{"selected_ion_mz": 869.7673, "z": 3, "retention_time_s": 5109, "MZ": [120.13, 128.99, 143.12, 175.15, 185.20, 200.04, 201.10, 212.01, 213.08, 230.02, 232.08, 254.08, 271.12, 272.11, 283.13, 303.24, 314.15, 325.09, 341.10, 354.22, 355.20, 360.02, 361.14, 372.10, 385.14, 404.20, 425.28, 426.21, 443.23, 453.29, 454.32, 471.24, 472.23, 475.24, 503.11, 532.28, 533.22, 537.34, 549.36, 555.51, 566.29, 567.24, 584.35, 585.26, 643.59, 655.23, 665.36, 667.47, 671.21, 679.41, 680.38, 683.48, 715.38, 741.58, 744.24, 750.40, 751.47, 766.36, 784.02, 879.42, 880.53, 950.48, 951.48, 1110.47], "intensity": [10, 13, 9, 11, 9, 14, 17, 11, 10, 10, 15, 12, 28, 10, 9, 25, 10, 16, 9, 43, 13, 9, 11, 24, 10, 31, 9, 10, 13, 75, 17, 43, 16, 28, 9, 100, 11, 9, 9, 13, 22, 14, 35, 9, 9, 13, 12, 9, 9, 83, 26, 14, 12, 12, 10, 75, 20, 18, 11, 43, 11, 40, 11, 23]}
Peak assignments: y_1 +R (175.15) | y_3 +GA (303.24) | y_4 +T (404.20) | y_5 +A (475.24) | y_6 +G (532.28) | y_7 +F (679.41) | y_8 +A (750.40) | y_9 +E (879.42) | y_10 +A (950.48) | y_11 +C(+57.02) (1110.47) | y_14(2+) +GAA (655.23) | y_17(2+) +SGI (784.02) | b_2 +AA (143.12) | b_3 +Q (271.12) | b_4 +T (372.10) | b_5 +V (471.24) | b_6 +I (584.35) | b_7 +V (683.48) | b_3-NH3 (254.08) | b_4-H2O (354.22) | b_5-H2O (453.29) | b_6-H2O (566.29) | b_7-H2O (665.36) | a_5 (443.23) | imm. F (120.13) | b_5-H2O M+1 (454.32) | b_5 M+1 (472.23) | y_6 M+1 (533.22) | b_6 M+1 (585.26) | y_7 M+1 (680.38) | y_8 M+1 (751.47) | y_9 M+1 (880.53) | y_10 M+1 (951.48)
What it could be:
1. AAQTVIVTGAESGIGAAC(+57.02)AEAFGATGAR - 0.99
Modified residues: carbamidomethylation on C18
Molecular formula: C109H179N33O39S
Monoisotopic mass: 2606.2759 Da
Intensity explained: 73%
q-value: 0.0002
Source protein: SDR family oxidoreductase (N4G62_12520, A0ABU5LSE0)
Residues: 2-29
Precursor neutral mass: 2606.280 Da
Order taken from the database: T8-E11, S12-I14, G15-A17, G26-A27

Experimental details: Species in the dataset: Rhizobium sp. Leaf68 and Sphingomonas sp. Leaf257. Protease used: trypsin. Instrument: Orbitrap Fusion, HCD. The fragment scans are low resolution (about ±0.5 m/z).